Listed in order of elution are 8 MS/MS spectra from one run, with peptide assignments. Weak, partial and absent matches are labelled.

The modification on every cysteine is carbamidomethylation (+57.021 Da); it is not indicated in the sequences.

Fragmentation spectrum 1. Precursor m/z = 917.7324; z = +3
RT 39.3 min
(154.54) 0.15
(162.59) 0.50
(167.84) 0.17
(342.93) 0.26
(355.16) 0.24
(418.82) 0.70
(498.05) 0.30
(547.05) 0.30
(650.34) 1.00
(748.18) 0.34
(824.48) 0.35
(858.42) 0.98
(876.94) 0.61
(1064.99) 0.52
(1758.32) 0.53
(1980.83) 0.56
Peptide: QPS(ph)TETCDSSNIHEVKPEQIEDK (weak); or QPST(ph)ETCDSSNIHEVKPEQIEDK (very weak)
Marked peaks (best match):
858.42,y7
876.94,y15^2+
1064.99,y18^2+

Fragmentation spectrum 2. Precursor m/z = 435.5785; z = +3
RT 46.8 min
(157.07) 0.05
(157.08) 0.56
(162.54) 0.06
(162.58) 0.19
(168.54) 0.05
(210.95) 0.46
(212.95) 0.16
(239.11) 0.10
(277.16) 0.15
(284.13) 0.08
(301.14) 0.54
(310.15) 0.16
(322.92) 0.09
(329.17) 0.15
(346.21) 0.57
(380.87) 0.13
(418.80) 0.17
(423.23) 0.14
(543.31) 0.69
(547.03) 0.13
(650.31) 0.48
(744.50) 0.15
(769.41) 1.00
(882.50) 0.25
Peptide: IATHLPEPEGLK (strong)
Monoisotopic mass: 1303.7136 Da
Marked peaks:
543.31,y5
769.41,y7
882.50,y8
423.23,b4
284.13,int. PEG
310.15,int. ATH

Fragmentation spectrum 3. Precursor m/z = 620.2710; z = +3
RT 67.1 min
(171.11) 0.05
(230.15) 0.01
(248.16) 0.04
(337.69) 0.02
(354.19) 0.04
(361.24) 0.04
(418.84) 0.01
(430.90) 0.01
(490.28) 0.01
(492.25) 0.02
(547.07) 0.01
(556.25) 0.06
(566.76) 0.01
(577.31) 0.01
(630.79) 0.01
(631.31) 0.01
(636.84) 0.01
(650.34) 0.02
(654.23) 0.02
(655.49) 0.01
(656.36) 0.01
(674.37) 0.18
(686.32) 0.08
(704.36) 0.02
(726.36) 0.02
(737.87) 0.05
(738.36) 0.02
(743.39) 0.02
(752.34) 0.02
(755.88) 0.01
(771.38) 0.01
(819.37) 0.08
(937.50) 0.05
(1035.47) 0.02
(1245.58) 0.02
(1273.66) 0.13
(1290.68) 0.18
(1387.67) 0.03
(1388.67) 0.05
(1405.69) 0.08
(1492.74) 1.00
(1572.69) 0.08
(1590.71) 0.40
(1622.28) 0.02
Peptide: GISDQRS(ph)PPS(ph)PSELTK (very strong)
Monoisotopic mass: 1857.7911 Da
Marked peaks:
248.16,y2
361.24,y3
577.31,y5
674.37,y6
337.69,y6^2+
1035.47,y9
171.11,b2
656.36,y6-H2O
743.39,y7-H3PO4
937.50,y9-H3PO4
630.79,y11-H3PO4^2+
1388.67,y12-H3PO4
752.34,y13-H3PO4^2+
1590.71,y14-H3PO4
726.36,b7-H3PO4
230.15,a3

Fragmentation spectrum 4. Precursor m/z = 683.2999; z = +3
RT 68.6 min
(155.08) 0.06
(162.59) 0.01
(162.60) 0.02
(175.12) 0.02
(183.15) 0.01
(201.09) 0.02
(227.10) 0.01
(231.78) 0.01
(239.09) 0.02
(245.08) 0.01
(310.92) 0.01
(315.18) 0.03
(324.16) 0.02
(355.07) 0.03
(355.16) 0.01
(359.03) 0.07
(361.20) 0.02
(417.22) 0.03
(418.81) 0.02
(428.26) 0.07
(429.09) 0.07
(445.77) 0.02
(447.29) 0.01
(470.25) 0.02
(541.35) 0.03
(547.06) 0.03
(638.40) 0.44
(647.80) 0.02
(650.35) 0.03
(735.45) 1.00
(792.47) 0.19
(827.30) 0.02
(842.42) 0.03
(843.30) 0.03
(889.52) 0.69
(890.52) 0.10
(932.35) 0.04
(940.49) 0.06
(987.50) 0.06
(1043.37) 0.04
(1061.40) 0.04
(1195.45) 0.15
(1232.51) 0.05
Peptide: EKDDDEEAEPGPPLLAS(ph)R (very strong)
Monoisotopic mass: 2046.8783 Da
Marked peaks:
175.12,y1
417.22,y7^2+
987.50,y9
932.35,b8
1061.40,b9
315.18,y3-H3PO4
428.26,y4-H3PO4
541.35,y5-H3PO4
638.40,y6-H3PO4
735.45,y7-H3PO4
792.47,y8-H3PO4
889.52,y9-H3PO4
355.16,b3-H2O
843.30,b7-H2O
1043.37,b9-H2O
155.08,int. PG
201.09,int. EA
227.10,int. EP
245.08,int. DE

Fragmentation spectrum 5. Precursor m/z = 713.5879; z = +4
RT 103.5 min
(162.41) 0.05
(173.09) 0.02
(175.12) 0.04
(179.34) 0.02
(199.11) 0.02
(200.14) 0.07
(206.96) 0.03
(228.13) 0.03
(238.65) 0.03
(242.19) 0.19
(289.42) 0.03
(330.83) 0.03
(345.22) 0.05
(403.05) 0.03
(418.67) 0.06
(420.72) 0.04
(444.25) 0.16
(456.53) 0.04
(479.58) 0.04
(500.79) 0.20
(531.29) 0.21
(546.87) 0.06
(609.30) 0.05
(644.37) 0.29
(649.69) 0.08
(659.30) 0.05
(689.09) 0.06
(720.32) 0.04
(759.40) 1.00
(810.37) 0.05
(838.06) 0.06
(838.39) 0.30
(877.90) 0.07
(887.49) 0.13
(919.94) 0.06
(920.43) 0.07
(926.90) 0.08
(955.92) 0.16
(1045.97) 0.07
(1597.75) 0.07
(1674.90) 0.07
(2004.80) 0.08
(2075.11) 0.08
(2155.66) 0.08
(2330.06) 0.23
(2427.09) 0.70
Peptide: LKIS(ph)PEQHCDFTAEDLKDLGEIGR (strong)
Monoisotopic mass: 2850.3259 Da
Marked peaks:
175.12,y1
345.22,y3
531.29,y5
644.37,y6
759.40,y7
887.49,y8
444.25,y8^2+
500.79,y9^2+
919.94,y16^2+
2330.06,y20
242.19,b2
689.09,parent-H3PO4^4+
173.09,int. TA

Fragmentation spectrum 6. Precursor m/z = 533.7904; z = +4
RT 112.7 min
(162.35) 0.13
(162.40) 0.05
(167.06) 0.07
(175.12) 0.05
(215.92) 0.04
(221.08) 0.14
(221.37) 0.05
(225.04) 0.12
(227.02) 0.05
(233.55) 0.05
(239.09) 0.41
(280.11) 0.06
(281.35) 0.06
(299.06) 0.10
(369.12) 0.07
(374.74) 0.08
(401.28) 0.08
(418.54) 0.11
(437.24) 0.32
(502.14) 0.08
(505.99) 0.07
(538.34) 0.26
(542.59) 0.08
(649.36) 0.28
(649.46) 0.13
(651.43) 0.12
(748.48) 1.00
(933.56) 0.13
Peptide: ICFQITHDALNAPLHILR (strong)
Monoisotopic mass: 2131.1361 Da
Marked peaks:
175.12,y1
401.28,y3
538.34,y4
651.43,y5
748.48,y6
374.74,y6^2+
933.56,y8

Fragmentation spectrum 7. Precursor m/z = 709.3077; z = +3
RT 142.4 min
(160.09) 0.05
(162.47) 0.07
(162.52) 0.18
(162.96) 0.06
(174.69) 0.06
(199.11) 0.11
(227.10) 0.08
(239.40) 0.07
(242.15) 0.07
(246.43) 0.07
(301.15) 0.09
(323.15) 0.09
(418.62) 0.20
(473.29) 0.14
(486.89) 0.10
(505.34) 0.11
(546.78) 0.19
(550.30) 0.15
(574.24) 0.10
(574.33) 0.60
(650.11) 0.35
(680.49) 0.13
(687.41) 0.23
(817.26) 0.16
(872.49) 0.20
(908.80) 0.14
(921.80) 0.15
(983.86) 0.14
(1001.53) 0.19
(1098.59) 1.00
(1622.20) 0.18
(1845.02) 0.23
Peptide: DS(ph)SDDWEIPEGQITLGQR (weak); or DSS(ph)DDWEIPEGQITLGQR (weak)
Marked peaks (best match):
473.29,y4
574.33,y5
687.41,y6
872.49,y8
1001.53,y9
1098.59,y10
817.26,b7-H3PO4
199.11,int. PE-CO
227.10,int. PE
242.15,int. QI

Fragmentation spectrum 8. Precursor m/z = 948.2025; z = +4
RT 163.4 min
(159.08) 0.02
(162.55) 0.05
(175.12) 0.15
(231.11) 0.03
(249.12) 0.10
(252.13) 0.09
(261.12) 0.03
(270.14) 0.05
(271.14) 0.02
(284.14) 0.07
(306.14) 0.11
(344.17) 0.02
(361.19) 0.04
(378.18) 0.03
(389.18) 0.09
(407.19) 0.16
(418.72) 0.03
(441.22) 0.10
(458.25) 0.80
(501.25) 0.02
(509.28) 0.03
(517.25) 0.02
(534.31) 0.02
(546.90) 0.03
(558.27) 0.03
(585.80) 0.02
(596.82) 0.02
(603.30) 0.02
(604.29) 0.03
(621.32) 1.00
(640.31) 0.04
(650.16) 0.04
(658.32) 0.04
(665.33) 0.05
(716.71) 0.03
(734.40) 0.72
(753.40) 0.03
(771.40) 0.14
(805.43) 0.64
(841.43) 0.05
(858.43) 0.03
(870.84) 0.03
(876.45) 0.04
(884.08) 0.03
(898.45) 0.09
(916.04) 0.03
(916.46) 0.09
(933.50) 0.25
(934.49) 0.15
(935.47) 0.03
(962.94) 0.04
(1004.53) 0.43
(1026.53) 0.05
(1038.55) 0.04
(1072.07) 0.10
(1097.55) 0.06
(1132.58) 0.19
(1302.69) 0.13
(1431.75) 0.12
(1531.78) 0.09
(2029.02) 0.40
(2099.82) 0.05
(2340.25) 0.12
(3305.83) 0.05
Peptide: SAFTPATLSGSS(ph)PS(ph)PVLGQGEKVEGLQAQALYPWR (weak); or SAFTPATLSGS(ph)SPS(ph)PVLGQGEKVEGLQAQALYPWR (very weak); or SAFTPATLSGS(ph)S(ph)PSPVLGQGEKVEGLQAQALYPWR (very weak)
Marked peaks (best match):
175.12,y1
361.19,y2
458.25,y3
621.32,y4
734.40,y5
805.43,y6
933.50,y7
1004.53,y8
1132.58,y9
1302.69,y11
1431.75,y12
1072.07,y19^2+
159.08,b2
306.14,b3
407.19,b4
876.45,b9
344.17,y2-NH3
441.22,y3-NH3
603.30,y4-H2O
604.29,y4-NH3
916.46,y7-NH3
389.18,b4-H2O
658.32,b7-H2O
771.40,b8-H2O
858.43,b9-H2O
231.11,int. FT-H2O
249.12,int. FT
252.13,int. TPA-H2O
261.12,int. YP
270.14,int. TPA
271.14,int. AQA
284.14,int. PW

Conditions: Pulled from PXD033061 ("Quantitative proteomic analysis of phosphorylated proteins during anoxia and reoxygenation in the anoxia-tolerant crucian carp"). The sample was prepared from Carassius carassius. Sample conditions: material: brain; extract: phosphopeptides (TiO2 enrichment). The proteins were cleaved with trypsin. Instrument = Q Exactive.